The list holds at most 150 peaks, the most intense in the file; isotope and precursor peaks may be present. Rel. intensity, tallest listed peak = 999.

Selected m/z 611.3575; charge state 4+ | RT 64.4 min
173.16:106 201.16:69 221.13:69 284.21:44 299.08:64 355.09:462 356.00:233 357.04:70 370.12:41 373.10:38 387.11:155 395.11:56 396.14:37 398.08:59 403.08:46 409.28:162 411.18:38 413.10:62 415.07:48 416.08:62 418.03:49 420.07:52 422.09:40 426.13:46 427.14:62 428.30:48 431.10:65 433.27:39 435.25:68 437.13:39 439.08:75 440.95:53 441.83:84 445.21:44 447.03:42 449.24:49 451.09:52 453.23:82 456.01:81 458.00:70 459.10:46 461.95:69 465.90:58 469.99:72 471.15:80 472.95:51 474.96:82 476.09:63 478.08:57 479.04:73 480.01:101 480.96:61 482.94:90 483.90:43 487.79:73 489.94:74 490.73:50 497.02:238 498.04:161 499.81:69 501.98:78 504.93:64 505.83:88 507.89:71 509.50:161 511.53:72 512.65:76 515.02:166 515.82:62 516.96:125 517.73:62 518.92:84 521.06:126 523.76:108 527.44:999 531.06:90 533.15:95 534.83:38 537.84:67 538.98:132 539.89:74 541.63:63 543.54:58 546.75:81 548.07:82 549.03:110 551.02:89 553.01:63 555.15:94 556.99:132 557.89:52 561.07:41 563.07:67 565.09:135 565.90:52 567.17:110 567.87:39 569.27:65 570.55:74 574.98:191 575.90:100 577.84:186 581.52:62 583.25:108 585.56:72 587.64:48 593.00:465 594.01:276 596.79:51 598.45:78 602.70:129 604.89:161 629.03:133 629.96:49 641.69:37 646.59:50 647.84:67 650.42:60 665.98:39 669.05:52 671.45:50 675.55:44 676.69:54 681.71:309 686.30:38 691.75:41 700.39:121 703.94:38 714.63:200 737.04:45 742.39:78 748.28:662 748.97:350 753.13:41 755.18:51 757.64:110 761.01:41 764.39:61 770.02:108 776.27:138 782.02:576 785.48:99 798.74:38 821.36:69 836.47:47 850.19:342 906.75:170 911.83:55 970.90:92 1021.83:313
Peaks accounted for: y12++ (700.39) | y13++ (757.64) | y15++ (850.19) | y15+++ (567.17) | y16++ (906.75) | y16+++ (604.89) | y18++ (1021.83) | y18+++ (681.71) | y20+++ (748.28) | y21+++ (782.02) | b2 (201.16) | b12++ (629.03) | a2 (173.16)
Candidates, best first: {"VTTVTEIGKDVLGLRISPLQFR": "99%"}
Modifications: none; Intensity explained: 20%; Cleavages seen: 8 of 21; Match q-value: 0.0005; Source protein: Coatomer subunit alpha (COPA, A0ABM5F405); Precursor neutral mass: 2441.401 Da

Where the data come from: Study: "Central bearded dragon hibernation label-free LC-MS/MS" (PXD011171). Source organism: Pogona vitticeps. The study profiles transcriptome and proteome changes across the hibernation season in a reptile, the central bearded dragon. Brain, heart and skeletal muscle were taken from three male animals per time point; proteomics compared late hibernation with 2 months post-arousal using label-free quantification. Digestion enzyme: trypsin. The mass spectrometer used for acquisition was Orbitrap Fusion Lumos. Expect fragment mass errors of up to 0.5 m/z.